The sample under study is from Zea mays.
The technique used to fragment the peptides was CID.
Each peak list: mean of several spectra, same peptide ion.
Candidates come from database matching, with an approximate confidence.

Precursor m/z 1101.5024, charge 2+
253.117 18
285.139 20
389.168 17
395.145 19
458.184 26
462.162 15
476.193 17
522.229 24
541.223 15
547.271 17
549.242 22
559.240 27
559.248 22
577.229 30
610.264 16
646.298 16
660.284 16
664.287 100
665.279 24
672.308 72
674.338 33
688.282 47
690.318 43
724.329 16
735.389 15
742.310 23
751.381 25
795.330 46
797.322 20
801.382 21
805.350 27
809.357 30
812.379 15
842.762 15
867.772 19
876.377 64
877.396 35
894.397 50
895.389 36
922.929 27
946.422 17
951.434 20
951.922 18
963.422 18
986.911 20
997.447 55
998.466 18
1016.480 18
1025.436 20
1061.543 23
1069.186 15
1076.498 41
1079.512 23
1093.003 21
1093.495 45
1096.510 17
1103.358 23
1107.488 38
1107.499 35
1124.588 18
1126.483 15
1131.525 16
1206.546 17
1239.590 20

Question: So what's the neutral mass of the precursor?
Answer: It is 2200.990 Da, since (m/z − 1.00728) × 2 gives that value.

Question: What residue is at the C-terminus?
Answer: Residue: lysine (K).

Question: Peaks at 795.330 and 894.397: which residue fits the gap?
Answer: gap=99.067; residue=valine (V); residue mass=99.068

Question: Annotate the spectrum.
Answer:
y6	664.287
y7 +M	795.330
y8 +V	894.397
y9 +M	1025.436
y10 +T	1126.483
y11 +L	1239.590
b4	389.168
b5 +S	476.193
b6 +T	577.229
b7 +I	690.318
b8 +D	805.350
b9 +A	876.377
b10 +S	963.422
b11 +L	1076.498
b5-H2O	458.184
b6-H2O	559.240
b7-H2O	672.308
a6	549.242
y6 M+1	665.279
y8 M+1	895.389

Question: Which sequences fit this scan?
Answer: SDVSSTIDASLTMVMGDDMVK
P(correct): 99%

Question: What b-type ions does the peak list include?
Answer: b4, b5, b6, b7, b8, b9, b10 and b11.